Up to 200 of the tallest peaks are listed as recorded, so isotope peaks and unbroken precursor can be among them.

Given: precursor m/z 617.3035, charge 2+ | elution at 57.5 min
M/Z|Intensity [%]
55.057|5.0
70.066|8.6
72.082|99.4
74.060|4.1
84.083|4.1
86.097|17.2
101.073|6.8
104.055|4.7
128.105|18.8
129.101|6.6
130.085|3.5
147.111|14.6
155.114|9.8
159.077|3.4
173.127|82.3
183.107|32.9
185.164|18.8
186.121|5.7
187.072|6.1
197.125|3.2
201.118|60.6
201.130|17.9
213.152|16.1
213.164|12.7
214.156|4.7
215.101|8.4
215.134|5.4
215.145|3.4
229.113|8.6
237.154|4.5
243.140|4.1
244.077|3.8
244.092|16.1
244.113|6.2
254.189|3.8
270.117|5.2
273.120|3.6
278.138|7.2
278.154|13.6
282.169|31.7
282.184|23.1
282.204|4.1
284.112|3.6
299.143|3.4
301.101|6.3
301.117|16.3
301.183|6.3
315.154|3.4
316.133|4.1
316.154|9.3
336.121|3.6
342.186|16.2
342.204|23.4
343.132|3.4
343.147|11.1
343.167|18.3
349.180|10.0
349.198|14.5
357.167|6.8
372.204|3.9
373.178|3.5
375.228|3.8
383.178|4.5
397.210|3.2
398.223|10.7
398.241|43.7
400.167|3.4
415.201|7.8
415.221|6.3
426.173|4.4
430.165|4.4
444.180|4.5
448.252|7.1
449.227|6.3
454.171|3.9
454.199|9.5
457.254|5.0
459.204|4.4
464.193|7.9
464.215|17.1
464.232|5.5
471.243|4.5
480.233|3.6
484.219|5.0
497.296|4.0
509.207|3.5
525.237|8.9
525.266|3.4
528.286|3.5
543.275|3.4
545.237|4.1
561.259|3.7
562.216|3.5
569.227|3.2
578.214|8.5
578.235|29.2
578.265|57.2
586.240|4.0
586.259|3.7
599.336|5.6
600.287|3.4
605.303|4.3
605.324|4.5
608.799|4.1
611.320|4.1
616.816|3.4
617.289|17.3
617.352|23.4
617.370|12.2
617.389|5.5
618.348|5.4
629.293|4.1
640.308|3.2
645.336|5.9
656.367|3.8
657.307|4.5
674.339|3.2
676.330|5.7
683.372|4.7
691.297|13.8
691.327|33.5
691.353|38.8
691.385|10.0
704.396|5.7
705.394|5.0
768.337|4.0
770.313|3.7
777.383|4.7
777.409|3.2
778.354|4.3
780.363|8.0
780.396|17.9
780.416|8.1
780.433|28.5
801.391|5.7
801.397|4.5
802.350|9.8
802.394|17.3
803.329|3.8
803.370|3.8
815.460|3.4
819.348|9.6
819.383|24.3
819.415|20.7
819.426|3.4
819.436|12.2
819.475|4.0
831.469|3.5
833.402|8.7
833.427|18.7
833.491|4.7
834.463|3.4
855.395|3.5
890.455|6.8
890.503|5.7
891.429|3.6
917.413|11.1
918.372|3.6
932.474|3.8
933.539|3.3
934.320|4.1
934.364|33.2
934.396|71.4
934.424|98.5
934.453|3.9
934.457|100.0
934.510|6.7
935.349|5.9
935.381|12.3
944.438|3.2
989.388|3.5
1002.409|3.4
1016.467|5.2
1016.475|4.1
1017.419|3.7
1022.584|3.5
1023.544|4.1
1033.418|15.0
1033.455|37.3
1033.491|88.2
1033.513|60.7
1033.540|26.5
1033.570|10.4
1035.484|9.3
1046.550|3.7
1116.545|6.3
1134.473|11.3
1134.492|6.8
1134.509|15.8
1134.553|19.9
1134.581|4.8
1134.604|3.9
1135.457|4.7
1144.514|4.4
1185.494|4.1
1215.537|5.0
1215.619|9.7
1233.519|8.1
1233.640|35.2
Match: VTVDQINDAMK (prob. 99%)
Precursor mass error: -11.9 ppm
Bonds covered: 10 of 10
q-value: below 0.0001
Neutral mass: 1232.592 Da
Residues the ladder does not order: none
Identified fragments:
immonium V 72.08
immonium T 74.06
immonium K-NH3 84.08
immonium L/I 86.10
immonium Q 101.07
immonium M 104.06
y1-H2O 129.10
y1-NH3 130.09
y1 147.11
a2 173.13
b2-H2O 183.11
b2 201.12
y2 278.15
b3-H2O 282.18
int NDA 301.12
int TVD 316.15
int VDQ 343.17
y3 349.20
b4-H2O 397.21
b4 415.22
y8-NH3(2+) 459.20
y4 464.22
b5-H2O 525.27
b5 543.28
y5-NH3 561.26
y5 578.27
precursor-NH3(2+) 608.80
b6 656.37
y6-NH3 674.34
y6 691.35
y7-H2O 801.39
y7-NH3 802.39
y7 819.42
y8-NH3 917.41
y8 934.42
y9-NH3 1016.47
y9 1033.49
y10-H2O 1116.55
y10 1134.55

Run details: Sample details: organism: Lactobacillus reuteri; strain: ATCC 23272; material: cell pellet; time: 60 h growth; medium: MRS broth, anaerobic. The peptides result from digestion with trypsin. Mass spectrometer: TripleTOF 5600.